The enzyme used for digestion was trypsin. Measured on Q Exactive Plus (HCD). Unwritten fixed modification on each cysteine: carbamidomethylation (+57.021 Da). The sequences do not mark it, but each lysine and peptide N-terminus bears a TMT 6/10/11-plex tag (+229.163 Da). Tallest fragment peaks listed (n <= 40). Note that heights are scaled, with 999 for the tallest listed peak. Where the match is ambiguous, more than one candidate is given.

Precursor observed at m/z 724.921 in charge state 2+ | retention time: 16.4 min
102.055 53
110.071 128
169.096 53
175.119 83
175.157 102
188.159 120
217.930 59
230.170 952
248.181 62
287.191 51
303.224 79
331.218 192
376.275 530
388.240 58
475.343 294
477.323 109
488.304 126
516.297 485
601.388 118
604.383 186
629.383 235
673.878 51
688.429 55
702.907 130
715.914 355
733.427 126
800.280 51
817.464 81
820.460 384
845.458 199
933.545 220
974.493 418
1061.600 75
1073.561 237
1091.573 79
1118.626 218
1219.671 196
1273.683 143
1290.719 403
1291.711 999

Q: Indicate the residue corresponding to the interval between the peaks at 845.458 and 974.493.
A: Gap 129.035: glutamate (E), residue mass 129.043.

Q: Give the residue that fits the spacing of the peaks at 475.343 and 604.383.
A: gap=129.040; residue=glutamate (E); residue mass=129.043

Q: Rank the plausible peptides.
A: TGQLSEEVK [99%]

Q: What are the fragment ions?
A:
230.170  intact tag
376.275  y1
516.297  b3
974.493  b7
820.460  y5
715.914  prec-H2O^2
475.343  y2
1073.561  b8
629.383  b4
933.545  y6
1118.626  y8
845.458  b6
331.218  b1
604.383  y3
488.304  a3
733.427  y4
601.388  a4
817.464  a6
303.224  a1
1061.600  y7
388.240  b2
102.055  imm. E

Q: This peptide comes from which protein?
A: Alpha-2-macroglobulin (A2ML3, A0A8V0ZYC1), residues 1072 to 1080; it is shared, with other genes numbering 1.